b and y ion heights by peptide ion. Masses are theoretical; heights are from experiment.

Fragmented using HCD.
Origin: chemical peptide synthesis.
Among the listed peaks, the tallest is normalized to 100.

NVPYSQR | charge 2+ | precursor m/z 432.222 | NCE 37
[175.119]=31 [y1]
[214.119]=5 [b2]
[303.178]=3 [y2]
[325.666]=10 [y5++]
[390.210]=29 [y3]
[553.273]=45 [y4]
[650.326]=100 [y5]

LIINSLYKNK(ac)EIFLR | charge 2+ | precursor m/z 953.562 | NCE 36
[175.119]=34 [y1]
[227.175]=71 [b2]
[288.203]=5 [y2]
[340.259]=5 [b3]
[435.271]=18 [y3]
[541.334]=5 [b5]
[545.324]=6 [y8++]
[548.355]=19 [y4]
[626.856]=5 [y9++]
[677.398]=16 [y5]
[783.936]=6 [y12++]
[840.478]=5 [y13++]
[847.504]=23 [y6]
[961.547]=69 [y7]
[1089.641]=78 [y8]
[1252.705]=100 [y9]
[1365.789]=43 [y10]
[1452.821]=32 [y11]
[1566.864]=40 [y12]
[1679.948]=16 [y13]

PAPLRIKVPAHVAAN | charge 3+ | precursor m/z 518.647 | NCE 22
[133.061]=24 [y1]
[169.097]=29 [b2]
[204.098]=12 [y2]
[438.295]=18 [b8++]
[590.869]=12 [b11++]
[640.404]=12 [b12++]
[675.922]=12 [b13++]
[679.352]=12 [y7]
[693.422]=100 [y13++]
[711.441]=18 [b14++]
[728.941]=6 [y14++]

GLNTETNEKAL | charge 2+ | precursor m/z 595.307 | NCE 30
[132.102]=63 [y1]
[171.113]=93 [b2]
[203.139]=55 [y2]
[285.156]=40 [b3]
[331.234]=57 [y3]
[386.203]=33 [b4]
[460.277]=18 [y4]
[494.241]=12 [b9++]
[529.759]=13 [b10++]
[574.320]=37 [y5]
[675.367]=100 [y6]
[804.410]=88 [y7]
[905.457]=78 [y8]
[1019.500]=95 [y9]
[1058.511]=25 [b10]

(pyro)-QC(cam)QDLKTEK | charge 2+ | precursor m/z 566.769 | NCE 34
[147.113]=100 [y1]
[272.070]=47 [b2]
[276.155]=32 [y2]
[377.203]=57 [y3]
[400.129]=21 [b3]
[505.298]=32 [y4]
[515.155]=75 [b4]
[618.382]=38 [y5]
[733.409]=43 [y6]
[861.468]=19 [y7]
[986.425]=17 [b8]

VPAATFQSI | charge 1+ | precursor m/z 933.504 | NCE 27
[132.102]=3 [y1]
[197.128]=14 [b2]
[219.134]=1 [y2]
[268.166]=14 [b3]
[339.203]=38 [b4]
[347.193]=20 [y3]
[440.250]=64 [b5]
[494.261]=11 [y4]
[587.319]=59 [b6]
[595.309]=12 [y5]
[666.346]=11 [y6]
[715.377]=100 [b7]
[737.383]=3 [y7]
[802.409]=39 [b8]
[834.436]=48 [y8]

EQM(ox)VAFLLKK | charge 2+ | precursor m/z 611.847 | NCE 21
[147.113]=50 [y1]
[258.108]=50 [b2]
[275.208]=38 [y2]
[483.296]=38 [y8++]
[501.376]=12 [y4]
[547.326]=50 [y9++]
[648.444]=38 [y5]
[719.481]=100 [y6]
[818.550]=50 [y7]
[835.402]=12 [b7]
[948.486]=38 [b8]
[965.585]=88 [y8]

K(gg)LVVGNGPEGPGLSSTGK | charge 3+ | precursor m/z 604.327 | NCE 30
[147.113]=8 [y1]
[204.134]=11 [y2]
[305.182]=10 [y3]
[356.229]=12 [b2]
[363.219]=3 [b6++]
[373.706]=62 [y8++]
[391.730]=7 [b7++]
[392.214]=12 [y4]
[402.217]=15 [y9++]
[455.298]=31 [b3]
[479.246]=42 [y5]
[515.264]=46 [y11++]
[533.288]=2 [b10++]
[543.775]=16 [y12++]
[554.366]=28 [b4]
[592.330]=14 [y6]
[611.388]=11 [b5]
[649.352]=37 [y7]
[678.841]=2 [y15++]
[710.383]=3 [b14++]
[725.430]=10 [b6]
[746.404]=100 [y8]
[782.452]=35 [b7]
[803.426]=79 [y9]
[804.423]=24 [b16++]
[932.468]=19 [y10]
[1008.547]=7 [b9]
[1029.521]=12 [y11]
[1065.569]=6 [b10]
[1086.543]=2 [y12]

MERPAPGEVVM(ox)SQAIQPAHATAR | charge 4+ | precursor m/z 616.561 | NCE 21
[434.703]=12 [b8++]
[466.570]=12 [y13+++]
[482.770]=12 [y9++]
[484.237]=50 [b9++]
[499.593]=38 [y14+++]
[518.288]=38 [y10++]
[533.771]=38 [b10++]
[582.318]=25 [y11++]
[607.289]=100 [b11++]
[625.834]=75 [y12++]
[626.337]=50 [y6]
[699.351]=100 [y13++]
[723.390]=12 [y7]
[748.886]=38 [y14++]
[750.353]=25 [b14++]
[868.398]=25 [b8]
[967.467]=38 [b9]

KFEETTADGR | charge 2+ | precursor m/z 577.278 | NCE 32
[175.119]=14 [y1]
[232.140]=95 [y2]
[276.171]=19 [b2]
[347.167]=5 [y3]
[405.213]=8 [b3]
[418.204]=5 [y4]
[439.696]=3 [y8++]
[519.252]=15 [y5]
[534.256]=6 [b4]
[620.300]=35 [y6]
[635.304]=4 [b5]
[736.351]=4 [b6]
[749.342]=42 [y7]
[807.388]=3 [b7]
[878.385]=100 [y8]
[922.415]=21 [b8]
[1025.453]=86 [y9]

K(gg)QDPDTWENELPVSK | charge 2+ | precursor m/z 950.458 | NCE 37
[147.113]=11 [y1]
[234.145]=61 [y2]
[333.213]=10 [y3]
[371.204]=11 [b2]
[430.266]=100 [y4]
[486.231]=29 [b3]
[543.350]=17 [y5]
[698.310]=4 [b5]
[786.436]=9 [y7]
[799.358]=6 [b6]
[915.478]=7 [y8]
[985.437]=15 [b7]
[1101.557]=4 [y9]
[1114.480]=5 [b8]
[1202.605]=6 [y10]
[1414.685]=9 [y12]
[1529.712]=4 [y13]

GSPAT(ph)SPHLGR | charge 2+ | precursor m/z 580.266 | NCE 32
[175.119]=13 [y1]
[232.140]=18 [y2]
[242.114]=9 [b3]
[290.172]=4 [y5++]
[313.151]=7 [b4]
[345.224]=8 [y3]
[482.283]=7 [y4]
[508.240]=100 [y9++]
[551.756]=6 [y10++]
[579.336]=89 [y5]
[666.368]=43 [y6]

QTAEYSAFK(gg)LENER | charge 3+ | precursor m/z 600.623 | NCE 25
[175.119]=8 [y1]
[230.114]=11 [b2]
[304.162]=6 [y2]
[330.669]=3 [y5++]
[418.204]=27 [y3]
[451.738]=47 [y6++]
[525.272]=45 [y7++]
[547.247]=65 [y4]
[560.791]=12 [y8++]
[593.257]=3 [b5]
[604.307]=50 [y9++]
[660.331]=100 [y5]
[685.839]=69 [y10++]
[750.360]=20 [y11++]
[751.326]=6 [b7]
[785.878]=35 [y12++]
[836.402]=9 [y13++]
[898.394]=5 [b8]
[902.469]=29 [y6]
[1049.537]=19 [y7]
[1120.575]=5 [y8]
[1207.607]=5 [y9]

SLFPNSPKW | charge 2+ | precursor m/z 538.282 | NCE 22
[201.123]=44 [b2]
[205.097]=7 [y1]
[348.192]=31 [b3]
[364.690]=15 [y6++]
[430.245]=4 [y3]
[438.224]=87 [y7++]
[517.277]=2 [y4]
[631.320]=3 [y5]
[646.320]=2 [b6]
[728.373]=100 [y6]
[871.467]=3 [b8]
[875.441]=45 [y7]